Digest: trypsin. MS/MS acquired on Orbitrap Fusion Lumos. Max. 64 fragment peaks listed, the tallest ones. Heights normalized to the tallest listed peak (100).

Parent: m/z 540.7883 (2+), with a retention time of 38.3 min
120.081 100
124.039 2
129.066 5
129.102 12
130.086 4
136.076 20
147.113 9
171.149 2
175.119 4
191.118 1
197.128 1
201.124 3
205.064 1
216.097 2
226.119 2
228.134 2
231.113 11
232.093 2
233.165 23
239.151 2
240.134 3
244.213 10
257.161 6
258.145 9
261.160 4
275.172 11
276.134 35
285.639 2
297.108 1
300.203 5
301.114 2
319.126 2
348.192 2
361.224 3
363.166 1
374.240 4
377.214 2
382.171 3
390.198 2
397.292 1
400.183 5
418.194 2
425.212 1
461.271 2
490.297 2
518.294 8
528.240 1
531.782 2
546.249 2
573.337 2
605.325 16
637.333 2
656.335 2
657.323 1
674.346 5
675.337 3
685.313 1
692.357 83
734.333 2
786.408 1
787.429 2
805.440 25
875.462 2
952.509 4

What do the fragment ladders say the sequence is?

The precursor at m/z 540.7883 with charge 2+ has a neutral mass of 1079.562 Da.

y ions read from the C-terminal end; the starting point is water plus a proton (19.018):
y1 147.113: +128.095 = K
y2 275.172: +128.059 = Q
y3 374.240: +99.068 = V
y4 461.271: +87.031 = S
y5 518.294: +57.023 = G
y6 605.325: +87.031 = S
y7 692.357: +87.032 = S
y8 805.440: +113.083 = L/I
y9 952.509: +147.069 = F
Between the last y ion and the whole peptide (MH+): 128.06 = a mass that would fit Q, or A + G

Stepping through the b ions from the N-terminus, beginning from a proton (1.007):
b? 129.066: +128.059 = a mass that would fit Q, or A + G
b? 276.134: +147.068 = F

That gives {128.059}FLSSGSVQK; these steps do not settle the rest. Mass does not tell L from I, so L stands for either.

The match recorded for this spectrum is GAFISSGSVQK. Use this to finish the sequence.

Gap 128.059 -> GA (128.059)
Whole peptide: calculated 1079.561 Da, measured 1079.562.

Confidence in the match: high, 99%
Peak annotations:
  120.081 immonium F
  129.066 b2
  129.102 y1-H2O
  130.086 y1-NH3
  147.113 y1
  201.124 internal-IS
  228.134 internal-VQ
  232.093 internal-SSG
  233.165 internal-FI-CO
  257.161 y2-H2O
  258.145 y2-NH3
  261.160 internal-FI
  275.172 y2
  276.134 b3
  319.126 internal-SSGS
  348.192 internal-FIS
  374.240 y3
  461.271 y4
  518.294 y5
  531.782 p-H2O++
  605.325 y6
  674.346 y7-H2O
  675.337 y7-NH3
  692.357 y7
  787.429 y8-H2O
  805.440 y8
  952.509 y9